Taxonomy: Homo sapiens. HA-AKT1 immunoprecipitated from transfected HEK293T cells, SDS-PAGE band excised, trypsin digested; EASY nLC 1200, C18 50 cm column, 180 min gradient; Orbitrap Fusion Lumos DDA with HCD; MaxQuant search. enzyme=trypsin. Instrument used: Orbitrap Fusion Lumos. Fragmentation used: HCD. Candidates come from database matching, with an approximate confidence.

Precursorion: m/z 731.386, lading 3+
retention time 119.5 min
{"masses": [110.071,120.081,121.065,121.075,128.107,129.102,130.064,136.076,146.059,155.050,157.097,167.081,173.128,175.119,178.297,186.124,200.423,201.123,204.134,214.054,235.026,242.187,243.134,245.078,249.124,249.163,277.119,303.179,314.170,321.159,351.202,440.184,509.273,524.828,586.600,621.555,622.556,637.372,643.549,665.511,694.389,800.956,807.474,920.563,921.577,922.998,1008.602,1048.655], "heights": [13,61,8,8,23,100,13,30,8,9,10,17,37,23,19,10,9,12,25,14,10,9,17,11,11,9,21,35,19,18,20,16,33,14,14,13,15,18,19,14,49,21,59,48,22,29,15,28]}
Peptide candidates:
- KTM[+15.9949]NDFDYLKLLGKGTFGK | low, 60%
- VTM[+15.9949]NEFEYLKLLGKGTFGK via the M+1 peak | very low, 30%
More than one sequence is compatible with the scan.
Precursor neutral mass: 2191.136 Da
Marked peaks for the leading candidate: y1-H2O = 129.102 | immonium F = 120.081 | y8 = 807.474 | y7 = 694.389 | y9 = 920.563 | y5 = 509.273 | immonium Y = 136.076 | y10 = 1048.655 | y2 = 204.134 | y3 = 351.202 | y6 = 637.372 | y10(2+) = 524.828 | y2-H2O = 186.124